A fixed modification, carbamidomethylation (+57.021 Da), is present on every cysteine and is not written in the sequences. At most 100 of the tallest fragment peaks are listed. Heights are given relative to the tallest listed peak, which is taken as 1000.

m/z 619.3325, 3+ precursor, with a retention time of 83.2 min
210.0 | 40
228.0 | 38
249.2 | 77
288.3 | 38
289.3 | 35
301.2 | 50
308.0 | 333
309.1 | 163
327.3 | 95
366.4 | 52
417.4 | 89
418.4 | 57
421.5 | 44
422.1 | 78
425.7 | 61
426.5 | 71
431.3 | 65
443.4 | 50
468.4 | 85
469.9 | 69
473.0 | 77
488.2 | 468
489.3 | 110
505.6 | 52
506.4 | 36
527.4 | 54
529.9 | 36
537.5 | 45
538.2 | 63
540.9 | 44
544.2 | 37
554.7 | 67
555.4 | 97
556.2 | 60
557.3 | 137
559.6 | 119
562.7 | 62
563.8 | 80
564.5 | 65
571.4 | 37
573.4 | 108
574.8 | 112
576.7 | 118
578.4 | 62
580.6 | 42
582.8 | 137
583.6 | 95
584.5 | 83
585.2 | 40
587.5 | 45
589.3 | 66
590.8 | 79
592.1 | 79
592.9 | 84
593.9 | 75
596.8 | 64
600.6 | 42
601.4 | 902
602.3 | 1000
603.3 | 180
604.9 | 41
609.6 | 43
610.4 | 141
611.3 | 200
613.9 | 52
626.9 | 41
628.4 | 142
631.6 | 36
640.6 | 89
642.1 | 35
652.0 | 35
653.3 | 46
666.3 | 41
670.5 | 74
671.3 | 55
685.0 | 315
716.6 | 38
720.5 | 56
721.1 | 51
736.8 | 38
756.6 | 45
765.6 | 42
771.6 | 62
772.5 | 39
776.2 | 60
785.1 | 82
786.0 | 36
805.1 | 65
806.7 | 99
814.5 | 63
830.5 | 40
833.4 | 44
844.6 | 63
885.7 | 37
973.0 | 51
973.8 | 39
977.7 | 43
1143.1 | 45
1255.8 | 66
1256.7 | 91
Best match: LNVVEDTIENQIAELR
Match confidence: firm, 99%
PTMs: none
Error: +3.7 ppm
Bond coverage: 9 of 15
Measured neutral mass: 1854.976 Da
Order not fixed by the main ion series: L1-V3, I8-Q11, L15-R16
Annotated peaks: 288.3 y2, 327.3 b3, 417.4 y3, 426.5 b4, 488.2 y4, 489.3 y4 M+1, 555.4 b5, 601.4 y5, 628.4 b11^2, 670.5 b6, 685.0 b12^2, 765.6 y13^2, 771.6 b7, 772.5 b7 M+1, 785.1 b14^2, 1255.8 b11

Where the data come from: Digestion enzyme: trypsin. Instrument: LTQ Orbitrap Elite. Fragments were measured at unit resolution, so match them within 0.5 m/z.